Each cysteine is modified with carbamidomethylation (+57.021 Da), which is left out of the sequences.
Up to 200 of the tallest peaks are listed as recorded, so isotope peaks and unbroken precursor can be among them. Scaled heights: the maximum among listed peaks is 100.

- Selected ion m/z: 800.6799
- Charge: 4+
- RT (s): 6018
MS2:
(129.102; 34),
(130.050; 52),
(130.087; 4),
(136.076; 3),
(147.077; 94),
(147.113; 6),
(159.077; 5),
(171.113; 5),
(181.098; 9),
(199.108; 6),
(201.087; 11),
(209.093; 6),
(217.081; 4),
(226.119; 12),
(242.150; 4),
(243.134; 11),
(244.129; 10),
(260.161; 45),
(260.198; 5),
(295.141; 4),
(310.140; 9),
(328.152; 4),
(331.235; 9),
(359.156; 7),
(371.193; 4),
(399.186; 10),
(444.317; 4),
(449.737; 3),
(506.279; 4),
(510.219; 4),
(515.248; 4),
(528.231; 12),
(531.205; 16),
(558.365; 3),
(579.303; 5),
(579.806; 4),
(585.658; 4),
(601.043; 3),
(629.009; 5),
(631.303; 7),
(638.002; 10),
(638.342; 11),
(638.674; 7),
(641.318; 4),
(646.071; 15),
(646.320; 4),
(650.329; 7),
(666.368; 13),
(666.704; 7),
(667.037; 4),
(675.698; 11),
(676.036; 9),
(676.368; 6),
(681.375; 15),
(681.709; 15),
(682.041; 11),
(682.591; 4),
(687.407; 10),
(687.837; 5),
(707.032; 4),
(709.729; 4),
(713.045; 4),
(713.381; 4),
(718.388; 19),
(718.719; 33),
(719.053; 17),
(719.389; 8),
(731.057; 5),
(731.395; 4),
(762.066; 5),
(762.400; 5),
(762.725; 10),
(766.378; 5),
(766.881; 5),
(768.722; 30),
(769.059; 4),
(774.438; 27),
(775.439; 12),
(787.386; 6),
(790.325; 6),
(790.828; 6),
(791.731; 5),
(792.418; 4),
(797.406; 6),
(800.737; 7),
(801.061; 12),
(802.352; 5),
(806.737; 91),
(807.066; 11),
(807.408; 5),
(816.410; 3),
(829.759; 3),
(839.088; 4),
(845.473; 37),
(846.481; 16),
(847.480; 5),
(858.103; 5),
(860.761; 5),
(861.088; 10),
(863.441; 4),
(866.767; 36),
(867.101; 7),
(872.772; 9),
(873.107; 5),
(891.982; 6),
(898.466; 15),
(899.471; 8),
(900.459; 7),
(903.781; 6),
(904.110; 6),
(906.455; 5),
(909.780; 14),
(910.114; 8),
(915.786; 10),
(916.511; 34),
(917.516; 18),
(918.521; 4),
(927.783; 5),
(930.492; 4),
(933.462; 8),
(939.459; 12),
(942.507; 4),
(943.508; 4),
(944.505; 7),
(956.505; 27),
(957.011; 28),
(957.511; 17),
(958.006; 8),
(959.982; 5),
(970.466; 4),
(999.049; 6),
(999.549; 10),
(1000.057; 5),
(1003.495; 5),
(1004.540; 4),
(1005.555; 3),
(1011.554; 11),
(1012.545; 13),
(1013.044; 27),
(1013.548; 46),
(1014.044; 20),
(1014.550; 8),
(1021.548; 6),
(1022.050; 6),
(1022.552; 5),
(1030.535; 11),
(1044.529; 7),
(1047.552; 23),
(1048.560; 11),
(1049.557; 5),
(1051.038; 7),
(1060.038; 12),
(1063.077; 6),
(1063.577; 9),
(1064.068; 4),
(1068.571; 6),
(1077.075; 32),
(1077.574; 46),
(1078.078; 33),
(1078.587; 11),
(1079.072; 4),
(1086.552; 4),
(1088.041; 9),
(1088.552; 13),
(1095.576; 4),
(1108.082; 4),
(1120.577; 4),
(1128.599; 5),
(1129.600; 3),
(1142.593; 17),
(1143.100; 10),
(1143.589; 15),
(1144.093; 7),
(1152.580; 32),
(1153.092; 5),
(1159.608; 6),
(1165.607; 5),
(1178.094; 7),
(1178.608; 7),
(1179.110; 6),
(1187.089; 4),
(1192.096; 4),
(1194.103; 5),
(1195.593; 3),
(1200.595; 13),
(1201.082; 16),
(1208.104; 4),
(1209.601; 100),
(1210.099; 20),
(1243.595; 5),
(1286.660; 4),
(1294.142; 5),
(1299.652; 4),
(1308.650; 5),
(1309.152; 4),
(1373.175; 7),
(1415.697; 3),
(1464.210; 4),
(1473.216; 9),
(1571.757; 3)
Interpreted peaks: 147.113 = y1, 260.198 = y2, 331.235 = y3, 444.317 = y4, 558.365 = y5, 687.407 = y6, 774.438 = y7, 845.473 = y8, 916.511 = y9, 1047.552 = y10, 898.466 = b8, 449.737 = b8²⁺, 1011.554 = b9, 506.279 = b9²⁺, 1142.593 = b10, 891.982 = b15²⁺, 956.505 = b16²⁺, 638.002 = b16³⁺, 1013.044 = b17²⁺, 675.698 = b17³⁺, 1077.075 = b18²⁺, 718.388 = b18³⁺, 762.066 = b19³⁺, 129.102 = y1-H2O, 130.087 = y1-NH3, 1030.535 = y10-NH3, 579.303 = y11-H2O²⁺, 900.459 = y16-NH3²⁺, 1004.540 = b17-NH3²⁺, 1068.571 = b18-NH3²⁺, 159.077 = a2, 359.156 = internal AASE, 371.193 = internal ELQ, 579.806 = y11-H2O²⁺ isotope, 638.342 = b16³⁺ isotope, 638.674 = b16³⁺ 2nd isotope, 676.036 = b17³⁺ isotope, 676.368 = b17³⁺ 2nd isotope, 718.719 = b18³⁺ isotope, 719.053 = b18³⁺ 2nd isotope, 719.389 = b18³⁺ 3rd isotope, 762.400 = b19³⁺ isotope, 775.439 = y7 isotope, 846.481 = y8 isotope, 847.480 = y8 2nd isotope, 899.471 = b8 isotope, 917.516 = y9 isotope, 918.521 = y9 2nd isotope, 957.011 = b16²⁺ isotope, 957.511 = b16²⁺ 2nd isotope, 958.006 = b16²⁺ 3rd isotope, 1013.548 = b17²⁺ isotope, 1014.044 = b17²⁺ 2nd isotope, 1014.550 = b17²⁺ 3rd isotope, 1048.560 = y10 isotope, 1049.557 = y10 2nd isotope, 1077.574 = b18²⁺ isotope, 1078.078 = b18²⁺ 2nd isotope, 1078.587 = b18²⁺ 3rd isotope, 1143.589 = b10 isotope
Candidate sequences:
  DALERELALMKLRNEELQMAASENIALK (0.99)
Modified residues: none; Molecular formula: C136H235N39O45S2; Calculated monoisotopic mass: 3198.6741 Da; Intensity explained: 38%; Bonds covered: 16 of 27; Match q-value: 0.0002; Protein: Protein hook (LOC113496462, A0A7E5VTM7); Protein positions: 272-299; Observed mass: 3198.690 Da; Stretches of unproven order: D1-A8, K11-E15

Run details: The analysed material came from Trichoplusia ni. Recorded for this sample: strain: High Five cells; material: purified recombinant human UBR4/KCMF1/CALM1 complex with copurified insect proteins; extract: HisTrap affinity and size-exclusion purification. Digestion protease: Asp-N. Note that the data were acquired on Orbitrap Exploris 480 with HCD fragmentation.